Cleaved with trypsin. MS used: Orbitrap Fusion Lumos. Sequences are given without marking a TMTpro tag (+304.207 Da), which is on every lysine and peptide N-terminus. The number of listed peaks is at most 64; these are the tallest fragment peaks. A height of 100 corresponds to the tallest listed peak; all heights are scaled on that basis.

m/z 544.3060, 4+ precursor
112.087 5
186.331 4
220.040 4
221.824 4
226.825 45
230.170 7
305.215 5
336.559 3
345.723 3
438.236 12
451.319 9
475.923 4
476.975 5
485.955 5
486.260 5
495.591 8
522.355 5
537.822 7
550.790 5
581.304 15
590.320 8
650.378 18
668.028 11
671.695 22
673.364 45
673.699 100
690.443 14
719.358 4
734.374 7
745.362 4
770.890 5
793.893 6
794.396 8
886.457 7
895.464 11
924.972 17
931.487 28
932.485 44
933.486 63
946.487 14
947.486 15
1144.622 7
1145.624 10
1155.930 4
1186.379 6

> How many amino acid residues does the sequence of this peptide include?
15 amino acid residues.

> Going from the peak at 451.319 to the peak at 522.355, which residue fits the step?
Subtraction gives 71.036, which matches the residue mass of alanine (A) (71.037).

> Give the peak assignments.
ion	m/z
Imm-R-NH3	112.087
whole tag	305.215
y4++	345.723
b6++	438.236
y1	451.319
y10+++	485.955
b11+++	495.591
y2	522.355
y7++	537.822
b8++	550.790
b4	590.320
y9++	650.378
y4	690.443
b5	719.358
b11-NH3++	734.374

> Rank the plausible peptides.
GGGNERPQNNRPAAK (prob. 99%)

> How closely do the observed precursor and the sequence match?
The mass error is -0.6 ppm, as the calculated m/z is 544.3063.

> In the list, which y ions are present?
y1, y2, y4, y7, y9 and y10.

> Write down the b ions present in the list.
b4, b5, b6, b8 and b11.

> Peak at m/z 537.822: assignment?
The peak at m/z 537.822 is the ion y7++, which here means the last 7 residues (NNRPAAK), charge 2+.